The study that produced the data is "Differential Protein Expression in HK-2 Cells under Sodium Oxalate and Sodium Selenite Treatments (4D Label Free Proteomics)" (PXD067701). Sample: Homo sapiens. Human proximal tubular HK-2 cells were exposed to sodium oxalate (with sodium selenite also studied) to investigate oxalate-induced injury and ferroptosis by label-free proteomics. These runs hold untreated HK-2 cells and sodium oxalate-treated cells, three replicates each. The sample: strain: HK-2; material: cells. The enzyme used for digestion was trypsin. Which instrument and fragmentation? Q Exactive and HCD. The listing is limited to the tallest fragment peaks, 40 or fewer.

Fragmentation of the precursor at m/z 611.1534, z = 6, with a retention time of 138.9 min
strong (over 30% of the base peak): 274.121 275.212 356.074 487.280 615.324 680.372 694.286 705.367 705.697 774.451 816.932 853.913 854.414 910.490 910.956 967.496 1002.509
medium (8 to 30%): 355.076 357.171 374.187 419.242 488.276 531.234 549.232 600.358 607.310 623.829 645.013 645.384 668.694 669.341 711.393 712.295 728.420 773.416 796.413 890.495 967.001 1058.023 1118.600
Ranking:
1) K[Carbamyl]MALIQMGSVEEAVQALIDLHNHDLGENHHLR: low
Measured neutral mass: 3660.877 Da
Ion assignments: b3+ 374.187; b4+ 487.280; b5+ 600.358; y15+++ 607.310; y16+++ 645.013; y17+++ 668.694; b6-NH3+ 711.393; b6+ 728.420; y13++ 796.413; y14++ 853.913; y14++ iso1 854.414; y16++ 967.001; y16++ iso1 967.496; y17++ 1002.509; y18-NH3++ 1058.023